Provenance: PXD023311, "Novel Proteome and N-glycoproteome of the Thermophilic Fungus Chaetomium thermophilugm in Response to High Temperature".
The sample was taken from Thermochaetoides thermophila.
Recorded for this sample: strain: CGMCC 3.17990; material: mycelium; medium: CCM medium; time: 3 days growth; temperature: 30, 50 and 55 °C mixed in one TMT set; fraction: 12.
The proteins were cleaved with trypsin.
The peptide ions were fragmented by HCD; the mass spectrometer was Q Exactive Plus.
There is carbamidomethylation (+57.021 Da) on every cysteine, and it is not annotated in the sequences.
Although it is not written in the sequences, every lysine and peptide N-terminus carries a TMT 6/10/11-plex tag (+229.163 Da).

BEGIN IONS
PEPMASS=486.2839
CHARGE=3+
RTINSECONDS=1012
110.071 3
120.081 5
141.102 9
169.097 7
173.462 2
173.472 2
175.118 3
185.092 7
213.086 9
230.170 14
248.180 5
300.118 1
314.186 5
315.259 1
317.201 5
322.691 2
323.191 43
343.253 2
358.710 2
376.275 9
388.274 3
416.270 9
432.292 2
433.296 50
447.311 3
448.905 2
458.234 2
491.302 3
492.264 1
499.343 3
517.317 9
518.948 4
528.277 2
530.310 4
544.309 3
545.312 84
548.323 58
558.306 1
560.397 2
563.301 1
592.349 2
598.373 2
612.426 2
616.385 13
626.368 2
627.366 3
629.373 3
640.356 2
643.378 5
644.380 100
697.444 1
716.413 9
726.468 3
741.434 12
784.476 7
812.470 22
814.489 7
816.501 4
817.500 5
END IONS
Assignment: SVEVPAPN(+0.98)GK
Probability correct: 99%
Modifications: deamidation on N8
Elemental formula: C59[13C]8H111N13[15N]2O20
Precursor error: -2.8 ppm
Matched intensity: 84%
Bonds covered: 9 of 9
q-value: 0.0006
Organism: Chaetomium thermophilum
Precursor neutral mass: 1455.830 Da
Order not shown by the fragments: none
Assigned peaks: b4 (644.380) | b3 (545.312) | y3 (548.323) | y2 (433.296) | y4(2+) (323.191) | b6 (812.470) | intact tag (230.170) | a4 (616.385) | b5 (741.434) | a3 (517.317) | y1 (376.275) | y5 (716.413) | b2 (416.270) | PA-CO internal (141.102) | PN(+0.98) internal (213.086) | PA internal (169.097) | a6 (784.476) | PN(+0.98)-CO internal (185.092) | b1 (317.201) | y3-H2O (530.310) | a2 (388.274) | y4-H2O (627.366) | b4-H2O (626.368) | y5(2+) (358.710)